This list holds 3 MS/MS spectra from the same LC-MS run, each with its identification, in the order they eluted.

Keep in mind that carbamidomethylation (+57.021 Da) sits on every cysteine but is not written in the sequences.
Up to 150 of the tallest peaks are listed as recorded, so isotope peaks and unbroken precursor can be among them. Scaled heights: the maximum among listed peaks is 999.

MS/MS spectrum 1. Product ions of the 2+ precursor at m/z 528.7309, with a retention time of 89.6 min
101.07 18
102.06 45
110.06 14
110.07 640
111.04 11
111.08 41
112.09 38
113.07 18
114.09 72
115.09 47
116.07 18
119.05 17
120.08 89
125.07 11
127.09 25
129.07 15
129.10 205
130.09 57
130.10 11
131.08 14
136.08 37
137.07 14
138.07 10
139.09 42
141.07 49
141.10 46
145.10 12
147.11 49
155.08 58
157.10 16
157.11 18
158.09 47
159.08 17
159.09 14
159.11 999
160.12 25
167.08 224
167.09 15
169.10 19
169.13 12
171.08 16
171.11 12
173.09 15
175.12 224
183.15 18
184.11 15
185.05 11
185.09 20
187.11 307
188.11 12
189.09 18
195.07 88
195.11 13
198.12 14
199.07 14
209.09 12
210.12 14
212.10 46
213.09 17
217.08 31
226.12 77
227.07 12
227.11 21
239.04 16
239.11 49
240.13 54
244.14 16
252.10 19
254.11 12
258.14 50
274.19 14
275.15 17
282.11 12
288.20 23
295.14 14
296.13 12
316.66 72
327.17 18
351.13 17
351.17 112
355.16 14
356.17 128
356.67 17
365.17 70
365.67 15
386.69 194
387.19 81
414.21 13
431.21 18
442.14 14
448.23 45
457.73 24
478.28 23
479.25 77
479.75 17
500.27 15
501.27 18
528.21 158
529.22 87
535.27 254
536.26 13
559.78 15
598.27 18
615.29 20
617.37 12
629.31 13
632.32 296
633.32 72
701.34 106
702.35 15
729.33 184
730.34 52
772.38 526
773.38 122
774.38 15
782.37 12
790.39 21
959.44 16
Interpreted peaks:
175.12 y1 +R
288.20 y2 +L
448.23 y3 +C
535.27 y4 +S
632.32 y5 +P
316.66 y5^2
187.11 b2 +SV
258.14 b3 +A
157.11 y1-H2O
158.09 y1-NH3
431.21 y3-NH3
615.29 y5-NH3
701.34 y6-H3PO4
351.17 y6-H3PO4^2
772.38 y7-H3PO4
386.69 y7-H3PO4^2
169.10 b2-H2O
240.13 b3-H2O
327.17 b4-H3PO4
159.11 a2
157.10 internal PS-CO
167.08 internal PS-H2O
171.11 internal VA
185.09 internal PS
239.04 internal AS[Phospho]
112.09 R-NH3 immonium
159.09 y1-NH3+i
160.12 a2+i
188.11 b2+i
387.19 y7-H3PO4^2+i
536.26 y4+i
633.32 y5+i
702.35 y6-H3PO4+i
773.38 y7-H3PO4+i
774.38 y7-H3PO4+2i
Peptide candidates:
1. SVAS[Phospho]PSCLR [0.99]

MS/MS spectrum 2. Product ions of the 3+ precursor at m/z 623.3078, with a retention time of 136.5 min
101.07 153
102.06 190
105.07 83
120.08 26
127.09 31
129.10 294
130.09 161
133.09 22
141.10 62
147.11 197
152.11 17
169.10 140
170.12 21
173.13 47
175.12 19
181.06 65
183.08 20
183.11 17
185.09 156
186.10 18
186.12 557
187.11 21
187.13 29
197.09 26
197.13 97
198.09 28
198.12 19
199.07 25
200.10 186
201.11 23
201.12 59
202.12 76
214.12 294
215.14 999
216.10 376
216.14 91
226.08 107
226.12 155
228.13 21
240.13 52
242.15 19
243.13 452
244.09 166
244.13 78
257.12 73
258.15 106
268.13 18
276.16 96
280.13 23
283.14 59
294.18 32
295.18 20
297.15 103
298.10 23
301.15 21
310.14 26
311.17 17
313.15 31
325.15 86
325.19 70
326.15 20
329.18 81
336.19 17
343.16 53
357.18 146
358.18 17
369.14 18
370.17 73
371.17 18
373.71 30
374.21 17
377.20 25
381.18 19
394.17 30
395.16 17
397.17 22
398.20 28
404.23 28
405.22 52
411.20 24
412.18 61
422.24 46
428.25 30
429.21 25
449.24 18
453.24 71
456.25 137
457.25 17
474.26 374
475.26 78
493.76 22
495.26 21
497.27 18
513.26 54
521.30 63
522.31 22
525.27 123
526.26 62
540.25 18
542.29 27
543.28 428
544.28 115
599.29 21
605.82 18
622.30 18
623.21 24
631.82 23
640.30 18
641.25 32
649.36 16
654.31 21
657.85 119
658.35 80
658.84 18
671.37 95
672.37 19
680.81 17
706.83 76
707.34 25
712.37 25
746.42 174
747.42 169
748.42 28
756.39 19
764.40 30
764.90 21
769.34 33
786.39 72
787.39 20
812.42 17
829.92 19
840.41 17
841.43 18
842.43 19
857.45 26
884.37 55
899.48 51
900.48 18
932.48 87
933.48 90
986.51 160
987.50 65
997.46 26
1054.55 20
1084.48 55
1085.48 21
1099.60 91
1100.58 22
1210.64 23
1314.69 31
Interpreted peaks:
147.11 y1 +K
276.16 y2 +E
377.20 y3 +T
474.26 y4 +P
641.25 y5 +S[Phospho]
769.34 y6 +K
884.37 y7 +D
997.46 y8 +L
1084.48 y9 +S
599.29 y10^2 +L
706.83 y12^2 +SQ
243.13 b2 +LE
357.18 b3 +N
456.25 b4 +V
543.28 b5 +S
129.10 y1-H2O
130.09 y1-NH3
258.15 y2-H2O
671.37 y6-H3PO4
336.19 y6-H3PO4^2
786.39 y7-H3PO4
899.48 y8-H3PO4
986.51 y9-H3PO4
493.76 y9-H3PO4^2
1099.60 y10-H3PO4
1314.69 y12-H3PO4
657.85 y12-H3PO4^2
764.40 y14-H3PO4^2
525.27 b5-H2O
526.26 b5-NH3
654.31 b6-NH3
1210.64 b11-NH3
605.82 b11-NH3^2
812.42 b15-H3PO4^2
215.14 a2
329.18 a3
428.25 a4
169.10 internal VS-H2O
173.13 internal LS-CO
183.11 internal LS-H2O
186.12 internal NV-CO
187.11 internal VS
198.09 internal SQ-H2O
201.12 internal LS
214.12 internal NV
216.10 internal SQ
226.08 internal EN-H2O
242.15 internal QL
244.09 internal EN
283.14 internal NVS-H2O
301.15 internal NVS
325.15 internal ENV-H2O
343.16 internal ENV
429.21 internal NVSQ
101.07 Q immonium
102.06 E immonium
187.13 internal NV-CO+i
216.14 a2+i
326.15 internal ENV-H2O+i
358.18 b3+i
457.25 b4+i
475.26 y4+i
544.28 b5+i
658.35 y12-H3PO4^2+i
658.84 y12-H3PO4^2+2i
672.37 y6-H3PO4+i
707.34 y12^2+i
764.90 y14-H3PO4^2+i
787.39 y7-H3PO4+i
900.48 y8-H3PO4+i
1085.48 y9+i
Peptide candidates:
1. LENVSQLSLDKS[Phospho]PTEK [0.99]

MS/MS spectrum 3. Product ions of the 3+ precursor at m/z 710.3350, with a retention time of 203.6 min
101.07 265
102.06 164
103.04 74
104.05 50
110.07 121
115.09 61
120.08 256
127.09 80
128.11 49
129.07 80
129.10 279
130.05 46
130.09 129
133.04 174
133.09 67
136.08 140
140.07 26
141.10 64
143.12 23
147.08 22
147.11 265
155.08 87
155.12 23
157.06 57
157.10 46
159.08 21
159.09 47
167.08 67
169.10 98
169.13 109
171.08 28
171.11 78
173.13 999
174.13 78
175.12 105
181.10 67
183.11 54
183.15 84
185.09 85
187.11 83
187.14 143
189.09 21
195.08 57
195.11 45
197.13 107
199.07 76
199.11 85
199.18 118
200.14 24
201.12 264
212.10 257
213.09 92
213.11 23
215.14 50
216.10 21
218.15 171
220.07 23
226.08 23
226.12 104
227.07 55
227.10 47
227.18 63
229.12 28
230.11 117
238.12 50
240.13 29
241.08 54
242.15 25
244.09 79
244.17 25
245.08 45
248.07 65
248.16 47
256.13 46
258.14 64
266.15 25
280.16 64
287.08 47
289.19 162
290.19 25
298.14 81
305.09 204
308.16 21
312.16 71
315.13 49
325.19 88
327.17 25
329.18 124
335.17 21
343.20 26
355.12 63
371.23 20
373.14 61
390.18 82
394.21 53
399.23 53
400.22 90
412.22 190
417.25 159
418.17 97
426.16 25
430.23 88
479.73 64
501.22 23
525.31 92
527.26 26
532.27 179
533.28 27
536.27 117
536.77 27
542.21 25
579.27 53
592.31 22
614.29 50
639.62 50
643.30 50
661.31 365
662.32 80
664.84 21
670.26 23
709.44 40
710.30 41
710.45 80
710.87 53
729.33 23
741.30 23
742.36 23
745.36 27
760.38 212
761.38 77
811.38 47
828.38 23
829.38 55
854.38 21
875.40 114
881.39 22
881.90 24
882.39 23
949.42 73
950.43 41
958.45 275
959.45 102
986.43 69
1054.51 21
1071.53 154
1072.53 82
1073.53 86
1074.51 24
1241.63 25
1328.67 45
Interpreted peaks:
147.11 y1 +K
218.15 y2 +A
289.19 y3 +A
417.25 y4 +Q
532.27 y5 +D
661.31 y6 +E
760.38 y7 +V
875.40 y8 +D
201.12 b2 +SI
329.18 b3 +Q
430.23 b4 +T
129.10 y1-H2O
130.09 y1-NH3
200.14 y2-H2O
399.23 y4-H2O
400.22 y4-NH3
643.30 y6-H2O
958.45 y9-H3PO4
479.73 y9-H3PO4^2
1071.53 y10-H3PO4
536.27 y10-H3PO4^2
1241.63 y12-H3PO4
1328.67 y13-H3PO4
664.84 y13-H3PO4^2
183.11 b2-H2O
312.16 b3-NH3
412.22 b4-H2O
525.31 b5-H2O
829.38 b8-H2O
173.13 a2
143.12 internal GL-CO
171.11 internal GL
187.14 internal TI-CO
197.13 internal TI-H2O
199.18 internal LL-CO
212.10 internal QT-H2O
215.14 internal TI
216.10 internal DQ-CO
220.07 internal CS-CO
227.07 internal ED-H2O
227.18 internal LL
229.12 internal VE
230.11 internal QT
240.13 internal SGL-H2O
242.15 internal IQ
244.09 internal DQ
245.08 internal ED
248.07 internal CS
258.14 internal SGL
287.08 internal CSG-H2O
305.09 internal CSG
315.13 internal DQA
325.19 internal IQT-H2O
343.20 internal IQT
355.12 internal EDQ-H2O
371.23 internal SGLL
373.14 internal EDQ
418.17 internal ICSG
101.07 Q immonium
102.06 E immonium
133.04 C(cam) immonium
174.13 a2+i
213.11 internal QT-H2O+i
290.19 y3+i
533.28 y5+i
536.77 y10-H3PO4^2+i
662.32 y6+i
761.38 y7+i
959.45 y9-H3PO4+i
1072.53 y10-H3PO4+i
1073.53 y10-H3PO4+2i
Peptide candidates:
1. SIQTICSGLLT[Phospho]DVEDQAAK [0.99]

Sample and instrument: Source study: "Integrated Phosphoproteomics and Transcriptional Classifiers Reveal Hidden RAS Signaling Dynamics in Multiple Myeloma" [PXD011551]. Organism(s): Homo sapiens. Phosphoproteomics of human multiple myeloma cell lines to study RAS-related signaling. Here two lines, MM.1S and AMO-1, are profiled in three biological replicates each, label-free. Conditions of this sample: health: multiple myeloma; strain: AMO-1; extract: phosphopeptide enrichment (Fe3+-IMAC). Protease: trypsin. Instrument: Q Exactive Plus (fragmentation by HCD).